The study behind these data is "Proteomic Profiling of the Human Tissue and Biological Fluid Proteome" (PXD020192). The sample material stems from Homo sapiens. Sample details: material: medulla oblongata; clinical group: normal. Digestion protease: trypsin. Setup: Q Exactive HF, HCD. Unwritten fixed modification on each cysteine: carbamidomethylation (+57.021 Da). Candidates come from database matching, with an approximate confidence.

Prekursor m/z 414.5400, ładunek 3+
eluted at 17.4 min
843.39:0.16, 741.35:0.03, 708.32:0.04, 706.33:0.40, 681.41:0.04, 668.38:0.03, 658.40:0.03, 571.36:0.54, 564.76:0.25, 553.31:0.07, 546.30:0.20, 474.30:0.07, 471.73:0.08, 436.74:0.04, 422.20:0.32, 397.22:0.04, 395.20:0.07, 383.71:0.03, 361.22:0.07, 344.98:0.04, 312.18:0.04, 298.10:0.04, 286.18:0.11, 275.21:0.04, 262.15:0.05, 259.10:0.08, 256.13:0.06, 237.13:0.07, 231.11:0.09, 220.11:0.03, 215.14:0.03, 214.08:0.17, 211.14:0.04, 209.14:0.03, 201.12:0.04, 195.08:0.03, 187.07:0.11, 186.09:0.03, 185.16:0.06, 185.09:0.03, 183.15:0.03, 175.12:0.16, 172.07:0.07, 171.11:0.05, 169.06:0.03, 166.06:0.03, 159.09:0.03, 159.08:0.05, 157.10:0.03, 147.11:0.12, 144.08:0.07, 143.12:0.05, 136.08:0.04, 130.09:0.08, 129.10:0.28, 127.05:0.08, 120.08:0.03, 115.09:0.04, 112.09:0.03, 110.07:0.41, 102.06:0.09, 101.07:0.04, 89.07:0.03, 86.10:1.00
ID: LGEVHCGTNVR (confidence 99%)
PTMs: only the fixed ones; Chemical formula: C50H84N18O17S; Calculated monoisotopic mass: 1240.5983 Da; Error: -0.1 ppm; Share of listed intensity explained: 54%; Cleavages seen: 7 of 10; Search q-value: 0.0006; Precursor neutral mass: 1240.598 Da
Explained peaks: [(86.10, "Imm-L/I"), (110.07, "Imm-H"), (706.33, "y6"), (422.20, "y7++"), (564.76, "y10++"), (546.30, "y5"), (843.39, "y7"), (175.12, "y1"), (187.07, "int. GE"), (102.06, "Imm-E"), (471.73, "y8++"), (237.13, "int. VH"), (159.08, "int. GT"), (171.11, "b2"), (143.12, "a2"), (298.10, "int. HC"), (209.14, "int. VH-CO"), (169.06, "int. GE-H2O"), (112.09, "Imm-R-NH3")]